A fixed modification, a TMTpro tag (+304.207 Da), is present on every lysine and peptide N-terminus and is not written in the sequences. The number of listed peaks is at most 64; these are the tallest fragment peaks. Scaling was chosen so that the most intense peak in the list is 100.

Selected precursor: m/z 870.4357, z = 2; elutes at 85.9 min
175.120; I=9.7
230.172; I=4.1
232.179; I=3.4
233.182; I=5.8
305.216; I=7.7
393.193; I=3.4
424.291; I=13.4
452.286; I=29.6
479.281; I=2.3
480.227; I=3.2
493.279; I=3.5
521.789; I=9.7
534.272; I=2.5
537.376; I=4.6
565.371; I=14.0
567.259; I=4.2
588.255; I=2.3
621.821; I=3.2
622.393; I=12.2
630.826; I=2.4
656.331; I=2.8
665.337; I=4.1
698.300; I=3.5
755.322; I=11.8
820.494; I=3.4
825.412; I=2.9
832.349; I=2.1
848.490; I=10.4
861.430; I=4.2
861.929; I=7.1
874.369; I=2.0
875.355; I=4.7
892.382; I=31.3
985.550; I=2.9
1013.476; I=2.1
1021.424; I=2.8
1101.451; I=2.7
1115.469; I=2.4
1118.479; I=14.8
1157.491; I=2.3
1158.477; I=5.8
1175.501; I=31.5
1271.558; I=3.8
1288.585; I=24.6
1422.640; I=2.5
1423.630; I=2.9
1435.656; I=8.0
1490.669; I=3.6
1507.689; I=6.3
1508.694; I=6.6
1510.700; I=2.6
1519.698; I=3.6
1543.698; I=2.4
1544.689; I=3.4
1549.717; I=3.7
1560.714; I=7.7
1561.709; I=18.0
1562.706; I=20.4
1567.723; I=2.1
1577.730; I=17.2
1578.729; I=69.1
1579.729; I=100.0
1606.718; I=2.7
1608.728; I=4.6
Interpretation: FLGPEHGMSSMSR (very high)
Chemical formula: C68[13C]7H119N19[15N]2O22S2; Precursor mass error: +6.5 ppm; Share of listed intensity explained: 48%; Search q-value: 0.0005; Neutral mass: 1738.857 Da; Residues whose order the peaks leave open: M11-S12
Peaks accounted for: 175.12 [y1]; 305.22 [cleaved tag]; 393.19 [y3]; 424.29 [a1]; 452.29 [b1]; 480.23 [y4]; 493.28 [b6^2+]; 521.79 [b7^2+]; 537.38 [a2]; 565.37 [b2]; 567.26 [y5]; 588.26 [y11^2+]; 621.82 [b9-H2O^2+]; 622.39 [b3]; 630.83 [b9^2+]; 665.34 [b10-H2O^2+]; 698.30 [y6]; 755.32 [y7]; 820.49 [a5]; 848.49 [b5]; 861.43 [p-H2O^2+]; 861.93 [p-NH3^2+]; 874.37 [y8-H2O]; 875.36 [y8-NH3]; 892.38 [y8]; 985.55 [b6]; 1021.42 [y9]; 1101.45 [y10-NH3]; 1118.48 [y10]; 1157.49 [y11-H2O]; 1158.48 [y11-NH3]; 1175.50 [y11]; 1271.56 [y12-NH3]; 1288.59 [y12]

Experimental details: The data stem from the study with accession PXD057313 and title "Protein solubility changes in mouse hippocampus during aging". Sample: Mus musculus. Recorded for this sample: run type: fraction series; material: hippocampus; fraction: 6. The proteins underwent trypsin digestion. Note that the data were acquired on Orbitrap Exploris 480 with HCD fragmentation.